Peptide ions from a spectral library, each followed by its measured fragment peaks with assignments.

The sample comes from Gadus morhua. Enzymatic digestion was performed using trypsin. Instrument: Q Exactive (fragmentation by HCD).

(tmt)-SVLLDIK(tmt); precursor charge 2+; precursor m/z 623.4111
110.072 29
120.081 17
125.223 9
125.231 6
125.241 18
125.262 4
125.271 5
125.279 11
125.291 5
125.298 10
125.318 5
136.076 9
159.092 6
173.150 7
175.119 9
176.160 8
186.153 7
188.160 9
197.348 7
197.354 11
230.170 100 tag ion
248.181 89
273.212 4
289.207 11 a1+
301.207 5
315.259 7
317.202 29 b1+
343.254 10
359.203 5
376.275 41 y1+
388.275 14 a2+
398.259 4 b2-H2O+
400.275 6
416.270 37 b2+
433.296 6
456.337 6
473.329 7
489.359 9 y2+
501.045 9
501.358 8 a3+
529.354 42 b3+
558.381 6
586.374 6 y3-H2O+
590.884 17
600.409 31
604.387 21 y3+
642.438 20 b4+
671.465 9
711.459 4
717.471 18 y4+
757.466 9 b5+
784.549 6
824.542 4
830.554 19 y5+
929.622 8 y6+
970.652 5
1016.655 10
1042.685 11
1044.695 7
1045.694 8
1087.686 14
1088.689 28
1090.697 19
1091.700 22
Probability: 0.85
Competing matches: (tmt)-SVLLDLK(tmt), 0.10

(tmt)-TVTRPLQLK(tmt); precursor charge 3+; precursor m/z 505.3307
110.071 9
115.087 5
125.213 5
125.232 15
125.242 9
125.250 18
125.253 9
125.260 6
125.271 10
125.279 5
125.288 11
125.291 15
125.299 5
125.308 11
125.311 5
125.318 5
125.327 7
183.149 11
197.555 18
197.561 6
197.565 5
211.144 6
230.170 45 tag ion
241.129 12
248.180 18
331.217 11 b1+
339.202 7 int PLQ
344.220 18 b4++
376.275 46 y1+
384.233 11 b5-NH3++
430.285 20 b2+
485.648 6
489.358 40 y2+
490.655 10
500.940 6
501.084 14
501.244 8
513.318 8 b7++
531.332 13 b3+
548.360 7
555.862 6
578.865 15
592.388 10 y8++
600.390 15 y3-NH3+
617.417 28 y3+
642.411 7
642.912 16
643.414 17
645.411 9
656.917 6
669.920 8
670.406 42 b4-NH3+
670.919 8
678.430 45
678.931 100
680.435 92
730.500 9 y4+
827.553 32 y5+
880.542 8 b6-NH3+
1197.727 14
1199.729 16
1203.747 12
1205.741 13
1333.429 6
Probability: 0.99